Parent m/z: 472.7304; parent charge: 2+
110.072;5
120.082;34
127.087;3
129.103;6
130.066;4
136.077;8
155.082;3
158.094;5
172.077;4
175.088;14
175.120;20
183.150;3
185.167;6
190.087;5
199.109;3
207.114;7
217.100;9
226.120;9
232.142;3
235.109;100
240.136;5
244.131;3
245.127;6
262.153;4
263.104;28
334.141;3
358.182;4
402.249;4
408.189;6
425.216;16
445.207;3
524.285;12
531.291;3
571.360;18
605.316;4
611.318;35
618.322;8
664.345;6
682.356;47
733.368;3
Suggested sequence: DFASVYSR
Estimated confidence: near certain, 99%
Modifications: none; Theoretical neutral mass: 943.4399 Da; Intensity explained: 71%; Taxon: Homo sapiens
Ion assignments:
110.072;5 ?
120.082;34 F immonium
127.087;3 ?
129.103;6 ?
130.066;4 ?
136.077;8 Y immonium
155.082;3 ?
158.094;5 y(1)-17
172.077;4 ?
175.088;14 ?
175.120;20 y(1)
183.150;3 ?
185.167;6 ?
190.087;5 ?
199.109;3 ?
207.114;7 ?
217.100;9 ?
226.120;9 ?
232.142;3 ?
235.109;100 a(2)
240.136;5 ?
244.131;3 ?
245.127;6 y(2)-17
262.153;4 y(2)
263.104;28 b(2)
334.141;3 b(3)
358.182;4 ?
402.249;4 ?
408.189;6 y(3)-17
425.216;16 y(3)
445.207;3 ?
524.285;12 y(4)
531.291;3 ?
571.360;18 ?
605.316;4 ?
611.318;35 y(5)
618.322;8 ?
664.345;6 y(6)-18
682.356;47 y(6)
733.368;3 ?

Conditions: Material from Homo sapiens was analysed. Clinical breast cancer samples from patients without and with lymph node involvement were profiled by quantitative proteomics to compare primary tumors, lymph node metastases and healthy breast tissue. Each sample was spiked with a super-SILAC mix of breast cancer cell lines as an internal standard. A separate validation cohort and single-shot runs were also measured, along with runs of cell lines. Recorded for this sample: material: cell line. The digest was prepared with trypsin. Fragmentation method: HCD.